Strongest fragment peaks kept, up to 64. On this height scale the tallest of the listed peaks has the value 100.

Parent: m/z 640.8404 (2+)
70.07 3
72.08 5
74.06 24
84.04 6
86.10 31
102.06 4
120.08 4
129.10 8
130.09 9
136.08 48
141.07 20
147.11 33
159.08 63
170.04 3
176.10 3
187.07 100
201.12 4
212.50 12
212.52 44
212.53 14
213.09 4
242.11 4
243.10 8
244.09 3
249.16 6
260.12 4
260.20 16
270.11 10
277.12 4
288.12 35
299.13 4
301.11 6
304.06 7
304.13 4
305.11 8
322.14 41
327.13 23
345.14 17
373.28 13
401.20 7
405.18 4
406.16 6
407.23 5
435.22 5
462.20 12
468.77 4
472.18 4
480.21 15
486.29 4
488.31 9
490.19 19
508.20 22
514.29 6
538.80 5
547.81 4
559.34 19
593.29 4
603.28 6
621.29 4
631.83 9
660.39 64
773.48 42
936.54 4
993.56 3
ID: GETGYITADLIK
Conf.: 0.99
Mods: none; Chemical formula: C57H93N13O20; Calculated mass: 1279.6660 Da; Precursor mass error: +0.2 ppm; Bond coverage: 10 of 11; Source protein: cytochrome-b5 reductase (CNAG_05462, J9VWT4); Location: 287-298; Organism: Cryptococcus neoformans; Residues the ladder does not order: G1-E2
Assigned peaks:
ion	m/z
b2+	187.07
y6+	660.39
a2+	159.08
immonium Y	136.08
y7+	773.48
int(TGY)	322.14
b3+	288.12
y1+	147.11
immonium L/I	86.10
immonium T	74.06
b4-H2O+	327.13
b5+	508.20
y5+	559.34
b5-H2O+	490.19
b4+	345.14
y2+	260.20
a5+	480.21
y3+	373.28
b3-H2O+	270.11
prec-H2O++	631.83
y1-NH3+	130.09
y4+	488.31
y1-H2O+	129.10
int(ITAD)	401.20
immonium E-H2O	84.04
b6-H2O+	603.28
y10-H2O++	538.80
int(TGYI)	435.22
y10++	547.81
y8+	936.54
immonium E	102.06
a6+	593.29
b6+	621.29
a3+	260.12
y8++	468.77
int(TGY-H2O)	304.13
y9+	993.56

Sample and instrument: Sample organism: Cryptococcus neoformans VNI. Peptides were produced with trypsin as the protease. The spectra were recorded on Q Exactive HF.